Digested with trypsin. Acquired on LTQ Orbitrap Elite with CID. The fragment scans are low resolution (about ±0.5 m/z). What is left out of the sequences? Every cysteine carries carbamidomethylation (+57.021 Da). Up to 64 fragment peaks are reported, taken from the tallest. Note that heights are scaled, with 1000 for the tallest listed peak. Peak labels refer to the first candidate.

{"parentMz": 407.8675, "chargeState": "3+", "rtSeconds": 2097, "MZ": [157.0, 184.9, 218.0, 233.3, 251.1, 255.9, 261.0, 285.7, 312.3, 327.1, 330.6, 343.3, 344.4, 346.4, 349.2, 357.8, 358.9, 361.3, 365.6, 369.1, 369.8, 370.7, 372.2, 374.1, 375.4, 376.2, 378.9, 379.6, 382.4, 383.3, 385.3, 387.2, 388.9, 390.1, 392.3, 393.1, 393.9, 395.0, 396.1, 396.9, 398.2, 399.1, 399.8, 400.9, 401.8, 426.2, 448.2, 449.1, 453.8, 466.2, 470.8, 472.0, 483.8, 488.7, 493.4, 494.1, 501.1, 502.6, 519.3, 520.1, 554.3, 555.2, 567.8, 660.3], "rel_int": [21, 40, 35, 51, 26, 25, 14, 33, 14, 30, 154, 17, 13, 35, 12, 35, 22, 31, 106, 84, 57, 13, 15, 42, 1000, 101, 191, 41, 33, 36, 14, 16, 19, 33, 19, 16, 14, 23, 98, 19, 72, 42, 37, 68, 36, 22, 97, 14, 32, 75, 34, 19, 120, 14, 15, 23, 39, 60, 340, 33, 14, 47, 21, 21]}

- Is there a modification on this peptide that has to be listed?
  Yes, it has phosphorylation on S7.

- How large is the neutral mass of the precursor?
  It is 1220.581 Da, since (m/z − 1.00728) × 3 gives that value.

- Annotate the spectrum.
  218.0 y2+, 501.1 y5+, 448.2 y8++, 483.8 y9++, 519.3 y10++, 378.9 y11+++, 327.1 b4+, 426.2 b5+, 453.8 b10-H3PO4++, 375.4 precursor-H3PO4+++

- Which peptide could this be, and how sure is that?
  SPAAVKS(ph)PGEAK - almost certain

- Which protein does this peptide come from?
  Neurofilament heavy polypeptide (Nefh, P19246), residues 733 to 744.

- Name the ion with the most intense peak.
  The identity of the m/z 375.4 peak is precursor-H3PO4+++: the whole peptide after loss of phosphoric acid.